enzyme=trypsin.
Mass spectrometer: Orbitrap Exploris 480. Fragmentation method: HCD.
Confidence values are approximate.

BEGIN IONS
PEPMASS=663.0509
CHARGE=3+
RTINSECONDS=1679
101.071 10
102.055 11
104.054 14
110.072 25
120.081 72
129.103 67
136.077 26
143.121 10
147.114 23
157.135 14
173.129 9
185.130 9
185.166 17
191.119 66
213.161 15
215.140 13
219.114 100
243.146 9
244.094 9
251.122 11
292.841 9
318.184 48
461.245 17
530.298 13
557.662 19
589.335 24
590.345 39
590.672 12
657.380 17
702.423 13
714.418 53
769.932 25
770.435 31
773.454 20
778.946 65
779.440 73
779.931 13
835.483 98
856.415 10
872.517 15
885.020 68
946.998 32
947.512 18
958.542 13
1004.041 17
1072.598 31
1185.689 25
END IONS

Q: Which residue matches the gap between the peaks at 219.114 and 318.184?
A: The separation is 99.070, consistent with valine (V) at residue mass 99.068.

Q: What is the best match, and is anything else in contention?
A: AFVLEGGKLAEVALKANEK [firm]

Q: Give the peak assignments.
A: 102.055: immonium E, 120.081: immonium F, 129.103: y1-H2O, 147.114: y1, 157.135: internal LA-CO, 185.130: internal LA, 185.166: internal VL-CO, 191.119: a2, 213.161: internal VL, 219.114: b2, 243.146: internal GGK, 244.094: internal NE, 318.184: b3, 461.245: y4, 589.335: y5, 590.345: y17+++, 657.380: prec-NH3+++, 702.423: y6, 714.418: y14++, 769.932: y15-H2O++, 770.435: y15-NH3++, 773.454: y7, 778.946: y15++, 835.483: y16++, 872.517: y8, 885.020: y17++, 958.542: y18++, 1072.598: y10, 1185.689: y11